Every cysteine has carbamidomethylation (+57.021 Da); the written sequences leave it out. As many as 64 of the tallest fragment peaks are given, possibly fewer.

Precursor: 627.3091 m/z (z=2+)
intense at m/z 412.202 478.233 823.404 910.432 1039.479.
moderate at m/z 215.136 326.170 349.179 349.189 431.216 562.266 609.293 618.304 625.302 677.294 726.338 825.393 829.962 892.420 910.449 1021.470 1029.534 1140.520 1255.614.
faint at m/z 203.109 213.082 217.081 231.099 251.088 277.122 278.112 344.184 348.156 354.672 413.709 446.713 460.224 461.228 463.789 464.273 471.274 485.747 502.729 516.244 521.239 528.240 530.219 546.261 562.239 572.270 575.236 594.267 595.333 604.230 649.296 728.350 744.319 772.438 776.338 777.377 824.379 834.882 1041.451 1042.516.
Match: LTESPTFEAMK
Chance of being right: 0.99
Mods: none
Monoisotopic mass: 1252.6009 Da
Error: +2.2 ppm
Intensity explained: 65%
Backbone bonds with an ion: 8 of 10
Source protein: Major facilitator superfamily transporter (CCNA_00025, A0A0H3C3L7)
Organism: Caulobacter vibrioides
Peak labels:
mz,ion
215.136,b2
217.081,internal-ES
231.099,internal-TE
326.170,b3-H2O
344.184,b3
348.156,internal-FEA
349.189,y3
354.672,y6-H2O++
412.202,y7++
431.216,b4
446.713,y8-H2O++
460.224,y4-H2O
478.233,y4
618.304,precursor-H2O++
625.302,y5
677.294,internal-PTFEAM
726.338,y6
823.404,y7
892.420,y8-H2O
910.432,y8
1021.470,y9-H2O
1039.479,y9
1140.520,y10

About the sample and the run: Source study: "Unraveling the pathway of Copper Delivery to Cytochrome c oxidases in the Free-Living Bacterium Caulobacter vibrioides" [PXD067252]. Species sampled: Caulobacter vibrioides NA1000. Sample conditions: strain: NA1000; material: whole cells. Enzymatic digestion was performed using trypsin. The instrument was timsTOF Pro.